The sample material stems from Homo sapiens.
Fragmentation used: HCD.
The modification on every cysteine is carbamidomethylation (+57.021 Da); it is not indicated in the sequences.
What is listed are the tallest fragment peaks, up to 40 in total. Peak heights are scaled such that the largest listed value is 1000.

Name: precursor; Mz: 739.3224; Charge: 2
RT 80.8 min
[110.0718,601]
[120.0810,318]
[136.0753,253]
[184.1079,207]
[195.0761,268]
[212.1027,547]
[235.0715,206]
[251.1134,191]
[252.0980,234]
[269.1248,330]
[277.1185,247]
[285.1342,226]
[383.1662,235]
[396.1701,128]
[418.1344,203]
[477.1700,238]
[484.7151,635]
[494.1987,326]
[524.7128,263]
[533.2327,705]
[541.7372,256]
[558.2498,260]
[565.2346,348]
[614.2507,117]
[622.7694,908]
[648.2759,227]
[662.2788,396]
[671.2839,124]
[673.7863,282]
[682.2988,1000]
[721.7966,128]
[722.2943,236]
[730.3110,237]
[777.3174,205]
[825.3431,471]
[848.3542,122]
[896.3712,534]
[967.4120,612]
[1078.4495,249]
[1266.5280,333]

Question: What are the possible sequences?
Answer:
  NPGNQAAYEHFET: very strong, 99%

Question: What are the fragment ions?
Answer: 110.07 immonium H; 120.08 immonium F; 136.08 immonium Y; 184.11 a2; 195.08 b2-NH3; 212.10 b2; 251.11 b3-H2O; 252.10 b3-NH3; 269.12 b3; 277.12 int FE; 285.13 int HF; 383.17 b4; 396.17 y3; 494.20 b5-NH3; 533.23 y4; 541.74 b10++; 565.23 b6-NH3; 662.28 y5; 671.28 b12-NH3++; 673.79 y12-NH3++; 682.30 y12++; 730.31 p-H2O++; 825.34 y6; 896.37 y7; 967.41 y8; 1078.45 y9-NH3; 1266.53 y11

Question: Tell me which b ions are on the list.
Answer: b2, b3, b4 and b10.

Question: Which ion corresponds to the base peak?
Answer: What appears at m/z 682.2988 is y12++, namely the last 12 residues (PGNQAAYEHFET), charge 2+.